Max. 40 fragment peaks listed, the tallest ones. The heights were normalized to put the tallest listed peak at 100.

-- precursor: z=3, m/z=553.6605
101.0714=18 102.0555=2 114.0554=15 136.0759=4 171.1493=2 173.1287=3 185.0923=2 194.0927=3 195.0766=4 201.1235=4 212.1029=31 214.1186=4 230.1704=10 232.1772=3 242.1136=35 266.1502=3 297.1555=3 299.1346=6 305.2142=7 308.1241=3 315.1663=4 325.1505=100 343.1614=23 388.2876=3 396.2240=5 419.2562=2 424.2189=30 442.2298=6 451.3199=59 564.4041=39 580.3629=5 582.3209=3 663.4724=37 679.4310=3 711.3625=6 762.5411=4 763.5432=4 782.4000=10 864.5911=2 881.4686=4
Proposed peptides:
1. (tmtpro)-NYEAVVVEK(tmtpro) 0.99
Modifications: a TMTpro tag on the N-terminus and a TMTpro tag on K9
Monoisotopic mass: 1657.9536 Da
Explained intensity: 21%
Neutral mass: 1657.960 Da
Ion assignments:
- imm E, 102.06
- imm Y, 136.08
- tag ion, 305.21
- b1, 419.26
- y1, 451.32
- y2, 580.36
- b2, 582.32
- y3, 679.43
- b3, 711.36
- b4, 782.40
- b5, 881.47

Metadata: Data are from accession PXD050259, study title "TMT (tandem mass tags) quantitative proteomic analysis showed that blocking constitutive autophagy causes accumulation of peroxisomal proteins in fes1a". Material from Arabidopsis thaliana was analysed. Cleaved with trypsin. Instrument and fragmentation method: Q Exactive HF, HCD.